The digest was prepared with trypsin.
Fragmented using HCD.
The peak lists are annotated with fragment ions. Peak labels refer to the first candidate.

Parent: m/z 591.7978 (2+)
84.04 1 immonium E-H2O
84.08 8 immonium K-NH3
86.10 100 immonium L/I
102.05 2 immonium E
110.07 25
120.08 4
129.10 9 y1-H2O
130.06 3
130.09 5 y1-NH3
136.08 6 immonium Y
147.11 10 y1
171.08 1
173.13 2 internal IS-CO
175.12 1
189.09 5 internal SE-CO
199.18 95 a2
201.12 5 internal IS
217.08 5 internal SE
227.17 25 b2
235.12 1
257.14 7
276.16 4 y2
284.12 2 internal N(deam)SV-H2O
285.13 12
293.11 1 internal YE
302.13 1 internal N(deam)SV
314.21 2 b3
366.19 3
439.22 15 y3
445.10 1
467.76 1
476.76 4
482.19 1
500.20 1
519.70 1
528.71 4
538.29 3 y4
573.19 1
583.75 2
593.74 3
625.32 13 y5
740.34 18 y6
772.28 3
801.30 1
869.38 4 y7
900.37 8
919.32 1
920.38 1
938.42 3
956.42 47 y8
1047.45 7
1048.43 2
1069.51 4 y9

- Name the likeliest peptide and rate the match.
  LISEN(deam)SVYEK (prob. 99%)

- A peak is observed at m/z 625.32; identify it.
  The peak at m/z 625.32 belongs to y5, i.e. the last 5 residues (SVYEK), charge 1+.

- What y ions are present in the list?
  y1, y2, y3, y4, y5, y6, y7, y8 and y9.